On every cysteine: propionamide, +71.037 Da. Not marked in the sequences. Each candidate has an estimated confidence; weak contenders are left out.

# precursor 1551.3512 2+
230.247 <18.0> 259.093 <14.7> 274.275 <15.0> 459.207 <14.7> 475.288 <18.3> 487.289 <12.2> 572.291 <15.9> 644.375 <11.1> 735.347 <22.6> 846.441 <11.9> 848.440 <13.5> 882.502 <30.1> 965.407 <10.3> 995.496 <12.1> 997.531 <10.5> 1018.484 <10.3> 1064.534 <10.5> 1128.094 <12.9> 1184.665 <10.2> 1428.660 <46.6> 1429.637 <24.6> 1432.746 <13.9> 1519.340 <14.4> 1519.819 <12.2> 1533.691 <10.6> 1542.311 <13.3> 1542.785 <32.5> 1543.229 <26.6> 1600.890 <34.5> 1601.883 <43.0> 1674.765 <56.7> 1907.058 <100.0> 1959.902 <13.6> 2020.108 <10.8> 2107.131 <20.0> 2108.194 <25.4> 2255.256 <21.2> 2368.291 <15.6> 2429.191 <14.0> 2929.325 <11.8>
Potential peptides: {"SLEEIYLFSLPIKESEIIDFFLGASLK": "probable, 90%"}
PTMs: none
Precursor error: +8.2 ppm
Explained intensity: 35%
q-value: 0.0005
Source protein: Small ribosomal subunit protein uS5 (RPS2, P15880)
Protein positions: 77-103
Protein's organism: Homo sapiens
Neutral mass: 3100.688 Da
Order not shown by the fragments: S1-E4, P11-I18, F20-L22, G23-K27
Annotated peaks: 459.21 [b4] | 475.29 [y5] | 572.29 [b5] | 735.35 [b6] | 848.44 [b7] | 882.50 [y8] | 995.50 [b8] | 997.53 [y9] | 1064.53 [b9-H2O] | 1542.31 [prec-H2O²⁺] | 1907.06 [y17] | 2020.11 [y18] | 2107.13 [y19]

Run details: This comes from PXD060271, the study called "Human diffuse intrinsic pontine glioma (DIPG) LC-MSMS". Source species: Homo sapiens. Protease used: trypsin. The measurements used Q Exactive HF as the mass spectrometer and HCD for fragmentation.